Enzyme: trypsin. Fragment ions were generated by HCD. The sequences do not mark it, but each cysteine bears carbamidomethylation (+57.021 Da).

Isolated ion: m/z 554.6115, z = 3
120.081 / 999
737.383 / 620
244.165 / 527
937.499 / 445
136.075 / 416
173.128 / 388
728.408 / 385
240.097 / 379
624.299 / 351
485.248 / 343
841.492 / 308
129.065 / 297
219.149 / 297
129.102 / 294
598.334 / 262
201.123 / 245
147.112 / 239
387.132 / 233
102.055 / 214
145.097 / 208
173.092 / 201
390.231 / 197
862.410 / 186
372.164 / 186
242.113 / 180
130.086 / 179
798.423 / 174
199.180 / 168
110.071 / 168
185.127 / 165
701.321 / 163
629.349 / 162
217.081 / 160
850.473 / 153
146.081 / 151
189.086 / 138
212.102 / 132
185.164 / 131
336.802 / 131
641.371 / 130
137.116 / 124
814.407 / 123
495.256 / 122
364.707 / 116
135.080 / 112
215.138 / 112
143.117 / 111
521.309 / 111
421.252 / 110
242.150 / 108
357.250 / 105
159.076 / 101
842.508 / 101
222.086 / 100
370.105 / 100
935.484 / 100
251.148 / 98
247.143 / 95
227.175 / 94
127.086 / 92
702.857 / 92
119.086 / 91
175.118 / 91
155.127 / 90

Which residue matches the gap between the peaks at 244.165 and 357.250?
Gap of 113.085 observed, consistent with residue mass 113.084 for leucine or isoleucine (L/I).

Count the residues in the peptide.
Number of residues: 14.

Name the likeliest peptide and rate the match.
EQM(ox)SESILSFHIPK
How sure: confident, 99%

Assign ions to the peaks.
y1 (147.112); y2 (244.165); y3 (357.250); y5 (641.371); y6 (728.408); y6^2+ (364.707); y7 (841.492); y7^2+ (421.252); y9^2+ (521.309); y11^2+ (629.349); y12^2+ (702.857); y1-18 (129.102); y1-17 (130.086); b2-18 (240.097); b3-18 (387.132); b12-17^2+ (701.321); a1 (102.055); int(SFH) (372.164); int(LSFH) (485.248); immonium H (110.071); immonium F (120.081)

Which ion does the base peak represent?
m/z 120.081 = immonium F; the immonium ion of phenylalanine.